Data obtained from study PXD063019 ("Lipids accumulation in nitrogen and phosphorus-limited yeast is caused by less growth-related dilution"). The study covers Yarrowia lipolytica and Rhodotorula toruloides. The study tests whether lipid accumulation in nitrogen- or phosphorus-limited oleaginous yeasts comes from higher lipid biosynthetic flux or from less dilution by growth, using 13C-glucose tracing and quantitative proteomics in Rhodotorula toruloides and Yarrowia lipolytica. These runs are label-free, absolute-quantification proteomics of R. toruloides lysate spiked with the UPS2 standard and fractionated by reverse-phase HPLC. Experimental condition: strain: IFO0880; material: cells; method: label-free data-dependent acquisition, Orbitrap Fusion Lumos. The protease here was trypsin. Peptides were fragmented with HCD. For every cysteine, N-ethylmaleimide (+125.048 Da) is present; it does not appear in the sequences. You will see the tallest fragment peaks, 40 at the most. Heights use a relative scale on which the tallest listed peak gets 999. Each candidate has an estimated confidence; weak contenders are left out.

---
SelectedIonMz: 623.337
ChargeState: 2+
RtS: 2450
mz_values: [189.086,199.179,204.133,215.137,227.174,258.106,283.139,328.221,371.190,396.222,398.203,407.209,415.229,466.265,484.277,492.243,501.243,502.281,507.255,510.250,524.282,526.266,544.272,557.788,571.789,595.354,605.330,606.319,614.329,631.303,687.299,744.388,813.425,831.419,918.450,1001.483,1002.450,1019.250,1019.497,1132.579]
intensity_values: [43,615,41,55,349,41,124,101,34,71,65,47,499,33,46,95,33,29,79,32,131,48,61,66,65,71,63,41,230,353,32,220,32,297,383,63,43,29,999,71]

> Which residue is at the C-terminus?
That is lysine (K).

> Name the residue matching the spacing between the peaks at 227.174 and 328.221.
The difference is 101.047, which corresponds to threonine (T), residue mass 101.048.

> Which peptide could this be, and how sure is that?
1. LLTSSLSEPNGK [99%]

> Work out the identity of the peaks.
189.09: int. TS, 199.18: a2, 204.13: y2, 215.14: int. LT, 227.17: b2, 328.22: b3, 398.20: y4-17, 407.21: y8-18^2+, 415.23: y4, 484.28: b5-18, 501.24: y10-18^2+, 502.28: b5, 510.25: y10^2+, 526.27: y5-18, 544.27: y5, 557.79: y11-18^2+, 614.33: prec-18^2+, 631.30: y6, 744.39: y7, 813.43: b8-18, 831.42: y8, 918.45: y9, 1001.48: y10-18, 1019.50: y10, 1132.58: y11

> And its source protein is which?
RHTO0S07e07580g1_1 (RHTO0S_07e07580g, A0A061AZK2, Rhodotorula toruloides), residues 136 to 147; the same sequence is also encoded elsewhere (other genes: 1).

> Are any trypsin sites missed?
None present.